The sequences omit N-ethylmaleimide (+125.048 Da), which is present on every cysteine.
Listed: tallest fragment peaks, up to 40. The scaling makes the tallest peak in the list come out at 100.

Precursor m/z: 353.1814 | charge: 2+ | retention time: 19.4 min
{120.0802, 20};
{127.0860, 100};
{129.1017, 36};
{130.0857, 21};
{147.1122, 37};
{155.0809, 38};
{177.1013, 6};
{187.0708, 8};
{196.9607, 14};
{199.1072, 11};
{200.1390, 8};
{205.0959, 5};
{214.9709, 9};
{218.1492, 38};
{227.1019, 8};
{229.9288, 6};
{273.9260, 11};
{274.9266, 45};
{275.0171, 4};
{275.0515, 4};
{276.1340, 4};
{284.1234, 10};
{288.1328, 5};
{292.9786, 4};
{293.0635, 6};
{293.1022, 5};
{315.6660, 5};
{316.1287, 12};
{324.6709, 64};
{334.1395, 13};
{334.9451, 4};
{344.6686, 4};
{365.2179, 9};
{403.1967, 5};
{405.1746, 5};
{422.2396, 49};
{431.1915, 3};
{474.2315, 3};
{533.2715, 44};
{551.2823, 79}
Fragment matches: a2 127.09, y5 551.28, y6++ 324.67, y4 422.24, y5-H2O 533.27, b2 155.08, y2 218.15, y1 147.11, y1-H2O 129.10, y1-NH3 130.09, immonium F 120.08, int EGF 334.14, int EGF-H2O 316.13, int PE-CO 199.11, b3 284.12, y3 365.22, int PE 227.10, y2-H2O 200.14, int EG 187.07, int GF-CO 177.10, int EGFA 405.17, y6-H2O++ 315.67, int GF 205.10, int GFA 276.13, parent-NH3++ 344.67, int PEGF 431.19
Putative peptide: GPEGFAK [0.99]
PTMs: none
Formula: C32H48N8O10
Monoisotopic mass: 704.3493 Da
Explained intensity: 84%
Backbone bonds with an ion: 6 of 6
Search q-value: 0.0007
Stretches of unproven order: none

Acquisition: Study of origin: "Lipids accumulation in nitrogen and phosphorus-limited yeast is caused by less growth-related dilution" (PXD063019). Organisms in this study: Yarrowia lipolytica and Rhodotorula toruloides. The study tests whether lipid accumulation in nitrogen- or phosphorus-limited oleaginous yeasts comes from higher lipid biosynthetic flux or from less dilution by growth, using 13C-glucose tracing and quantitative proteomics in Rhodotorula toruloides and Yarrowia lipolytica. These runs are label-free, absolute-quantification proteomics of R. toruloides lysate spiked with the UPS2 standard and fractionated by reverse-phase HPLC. Sample details: strain: IFO0880; material: cells; method: label-free data-dependent acquisition, Orbitrap Fusion Lumos. Digestion of the proteins employed trypsin. Fragmentation | HCD.